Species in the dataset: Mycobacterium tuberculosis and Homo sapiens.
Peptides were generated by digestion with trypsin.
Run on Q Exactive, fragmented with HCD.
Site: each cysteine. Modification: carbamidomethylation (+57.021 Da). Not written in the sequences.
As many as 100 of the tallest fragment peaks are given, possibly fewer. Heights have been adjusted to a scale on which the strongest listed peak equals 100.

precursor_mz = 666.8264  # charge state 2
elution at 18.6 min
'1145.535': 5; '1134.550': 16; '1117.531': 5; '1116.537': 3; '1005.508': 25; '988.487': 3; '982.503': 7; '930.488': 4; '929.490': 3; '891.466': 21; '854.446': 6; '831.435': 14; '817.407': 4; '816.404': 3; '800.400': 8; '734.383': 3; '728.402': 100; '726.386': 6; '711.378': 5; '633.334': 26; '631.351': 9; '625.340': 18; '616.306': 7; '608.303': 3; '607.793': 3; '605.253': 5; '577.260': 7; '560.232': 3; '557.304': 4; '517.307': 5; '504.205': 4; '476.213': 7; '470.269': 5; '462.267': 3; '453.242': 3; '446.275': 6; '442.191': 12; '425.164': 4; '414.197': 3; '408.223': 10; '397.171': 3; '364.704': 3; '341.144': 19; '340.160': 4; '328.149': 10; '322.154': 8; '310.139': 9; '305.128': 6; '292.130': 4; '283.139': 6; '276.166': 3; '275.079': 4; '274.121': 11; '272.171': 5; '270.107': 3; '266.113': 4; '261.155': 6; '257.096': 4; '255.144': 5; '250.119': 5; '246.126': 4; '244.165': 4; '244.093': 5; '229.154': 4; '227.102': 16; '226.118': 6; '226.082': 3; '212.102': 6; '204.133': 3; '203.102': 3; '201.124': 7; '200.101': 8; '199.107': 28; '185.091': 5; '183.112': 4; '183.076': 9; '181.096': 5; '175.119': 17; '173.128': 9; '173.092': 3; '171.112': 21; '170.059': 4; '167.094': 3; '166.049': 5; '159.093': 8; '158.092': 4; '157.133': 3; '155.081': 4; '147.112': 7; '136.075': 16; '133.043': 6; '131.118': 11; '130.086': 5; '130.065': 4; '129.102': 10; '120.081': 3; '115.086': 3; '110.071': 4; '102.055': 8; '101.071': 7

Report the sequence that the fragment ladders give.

At charge 2+, a precursor m/z of 666.8264 gives a neutral mass of 1331.638 Da.

The y-ion series, read from the C-terminus, with a start of 19.018 (water plus a proton):
y1 175.119: +156.101 = R
y2 276.166: +101.047 = T
y4 446.275: +170.109 = a gap, perhaps A + V, or G + L/I
y5 517.307: +71.032 = A
y6 631.351: +114.044 = N
y7 728.402: +97.051 = P
y8 891.466: +163.064 = Y
y9 1005.508: +114.042 = N
y10 1134.550: +129.042 = E
From the last y ion to the whole peptide (MH+): 198.10 = a gap, perhaps P + T

Reading the b ions from the N-terminus, with a proton (1.007) as the start:
b2 199.107: +198.100 = a gap, perhaps P + T
b3 328.149: +129.042 = E
b4 442.191: +114.042 = N
b5 605.253: +163.062 = Y

These steps get as far as <198.100>ENYPNA<170.109>TR, leaving the gaps open.

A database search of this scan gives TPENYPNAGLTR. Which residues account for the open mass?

198.100 Da is TP, whose residues add up to 198.100.
170.109 Da is GL, whose residues add up to 170.106.
Whole peptide: calculated 1331.647 Da, measured 1331.638.

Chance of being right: 99%
Peaks accounted for: 102.055 [E immonium] | 136.075 [Y immonium] | 158.092 [y1-NH3] | 171.112 [a2] | 175.119 [y1] | 181.096 [b2-H2O] | 199.107 [b2] | 212.102 [internal PN] | 226.082 [internal EN-H2O] | 227.102 [internal PE] | 244.093 [internal EN] | 276.166 [y2] | 283.139 [internal PNA] | 310.139 [b3-H2O] | 328.149 [b3] | 340.160 [internal PNAG] | 341.144 [internal PEN] | 364.704 [y7(2+)] | 414.197 [a4] | 425.164 [b4-NH3] | 442.191 [b4] | 446.275 [y4] | 453.242 [internal PNAGL] | 504.205 [internal PENY] | 517.307 [y5] | 577.260 [a5] | 605.253 [b5] | 607.793 [y11-NH3(2+)] | 616.306 [y11(2+)] | 631.351 [y6] | 711.378 [y7-NH3] | 728.402 [y7] | 891.466 [y8] | 988.487 [y9-NH3] | 1005.508 [y9] | 1116.537 [y10-H2O] | 1117.531 [y10-NH3] | 1134.550 [y10]